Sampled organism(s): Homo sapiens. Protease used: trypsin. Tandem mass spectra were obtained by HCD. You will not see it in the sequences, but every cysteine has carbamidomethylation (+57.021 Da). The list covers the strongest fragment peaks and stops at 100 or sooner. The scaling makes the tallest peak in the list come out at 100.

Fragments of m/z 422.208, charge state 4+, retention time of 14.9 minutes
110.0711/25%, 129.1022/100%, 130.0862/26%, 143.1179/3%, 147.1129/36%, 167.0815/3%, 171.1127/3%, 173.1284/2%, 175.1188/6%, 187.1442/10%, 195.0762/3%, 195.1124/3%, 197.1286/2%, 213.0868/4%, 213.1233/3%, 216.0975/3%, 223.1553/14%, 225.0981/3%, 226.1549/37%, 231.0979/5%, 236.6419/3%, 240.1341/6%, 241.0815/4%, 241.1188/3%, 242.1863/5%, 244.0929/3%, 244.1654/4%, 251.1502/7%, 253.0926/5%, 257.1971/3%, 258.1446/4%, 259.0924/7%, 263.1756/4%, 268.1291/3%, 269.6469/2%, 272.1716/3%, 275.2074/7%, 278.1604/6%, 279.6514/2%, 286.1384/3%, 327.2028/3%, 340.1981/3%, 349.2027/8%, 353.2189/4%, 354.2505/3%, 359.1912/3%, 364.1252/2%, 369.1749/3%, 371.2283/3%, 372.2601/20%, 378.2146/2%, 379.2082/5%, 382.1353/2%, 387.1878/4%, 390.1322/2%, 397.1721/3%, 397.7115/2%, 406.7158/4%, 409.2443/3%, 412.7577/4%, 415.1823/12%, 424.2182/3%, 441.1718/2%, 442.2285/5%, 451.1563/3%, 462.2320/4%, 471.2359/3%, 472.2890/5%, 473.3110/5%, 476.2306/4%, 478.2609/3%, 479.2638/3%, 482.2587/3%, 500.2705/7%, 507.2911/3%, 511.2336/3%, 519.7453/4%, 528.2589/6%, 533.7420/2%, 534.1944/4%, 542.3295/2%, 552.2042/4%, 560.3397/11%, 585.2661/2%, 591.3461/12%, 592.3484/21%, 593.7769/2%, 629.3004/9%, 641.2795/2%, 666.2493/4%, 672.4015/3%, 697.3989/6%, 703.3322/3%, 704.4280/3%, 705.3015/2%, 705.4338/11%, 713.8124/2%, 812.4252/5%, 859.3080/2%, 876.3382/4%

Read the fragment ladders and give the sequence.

The precursor m/z of 422.208 at charge 4+ translates to a neutral mass of 1684.803 Da.

y ladder, starting at 19.018 for water plus a proton, read from the C-terminus:
y1 147.1129: +128.0951 = K
y2 275.2074: +128.0945 = K
y3 372.2601: +97.0527 = P
y4 473.3110: +101.0509 = T
y5 560.3397: +87.0287 = S
y6 697.3989: +137.0592 = H
y7 812.4252: +115.0263 = D
From the last y ion up to MH+: 873.38 = a gap that this step does not resolve

In the b series, reading runs from the N-terminus and begins at a proton (1.007):
b2 242.1863: +241.1790 = a mass that would fit K + L/I
b3 371.2283: +129.0420 = E
b4 500.2705: +129.0422 = E

Given the precursor mass, the b ion at 500.2705 and the y ion at 812.4252 break bonds that are 374.12 apart: a gap that this step does not resolve

So far the sequence reads [241.1790 Da]EE[374.12 Da]DHSTPKK, with masses in place of the unread parts.

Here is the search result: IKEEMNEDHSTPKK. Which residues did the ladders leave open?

241.1790: IK, 241.179 by calculation
374.12: MNE, 374.126 by calculation
Its calculated mass is 1684.809 Da, and the precursor gives 1684.803.

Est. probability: 99%
Fragment ions: 147.11 (y1), 275.21 (y2), 372.26 (y3), 473.31 (y4), 560.34 (y5), 697.40 (y6), 349.20 (y6(2+)), 812.43 (y7), 406.72 (y7(2+)), 471.24 (y8(2+)), 528.26 (y9(2+)), 593.78 (y10(2+)), 242.19 (b2), 371.23 (b3), 500.27 (b4), 129.10 (y1-H2O), 130.09 (y1-NH3), 257.20 (y2-H2O), 354.25 (y3-H2O), 542.33 (y5-H2O), 340.20 (y6-H2O(2+)), 397.71 (y7-H2O(2+)), 462.23 (y8-H2O(2+)), 519.75 (y9-NH3(2+)), 585.27 (y10-NH3(2+)), 713.81 (y12-H2O(2+)), 353.22 (b3-H2O), 482.26 (b4-H2O), 268.13 (int STP-H2O), 286.14 (int STP), 327.20 (int TPK), 364.13 (int EDH-H2O), 369.17 (int KEE-H2O), 382.14 (int EDH), 387.19 (int KEE), 390.13 (int EEM), 441.17 (int DHST), 110.07 (immonium H)